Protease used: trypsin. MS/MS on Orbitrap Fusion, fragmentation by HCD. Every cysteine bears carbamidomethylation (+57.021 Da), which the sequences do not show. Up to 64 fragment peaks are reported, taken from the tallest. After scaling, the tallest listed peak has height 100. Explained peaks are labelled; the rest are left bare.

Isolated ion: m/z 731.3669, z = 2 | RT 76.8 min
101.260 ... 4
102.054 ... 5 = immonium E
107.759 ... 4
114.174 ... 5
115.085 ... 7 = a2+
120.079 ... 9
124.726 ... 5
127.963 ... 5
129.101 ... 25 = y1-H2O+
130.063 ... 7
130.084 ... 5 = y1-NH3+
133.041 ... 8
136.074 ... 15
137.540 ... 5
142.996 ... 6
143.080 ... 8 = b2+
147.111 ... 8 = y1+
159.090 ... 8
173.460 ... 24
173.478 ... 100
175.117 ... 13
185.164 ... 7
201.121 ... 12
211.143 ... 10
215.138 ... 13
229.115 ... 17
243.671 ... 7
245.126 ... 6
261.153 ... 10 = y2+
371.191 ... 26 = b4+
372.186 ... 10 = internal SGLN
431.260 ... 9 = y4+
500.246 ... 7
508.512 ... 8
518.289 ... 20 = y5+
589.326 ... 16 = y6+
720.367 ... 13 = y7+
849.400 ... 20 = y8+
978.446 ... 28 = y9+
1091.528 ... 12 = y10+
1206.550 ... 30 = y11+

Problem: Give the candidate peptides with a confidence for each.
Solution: AAIDLEEMASGLNK
Certainty: near certain, 99%

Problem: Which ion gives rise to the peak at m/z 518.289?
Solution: m/z 518.289: y5+, the last 5 residues (SGLNK), charge 1+.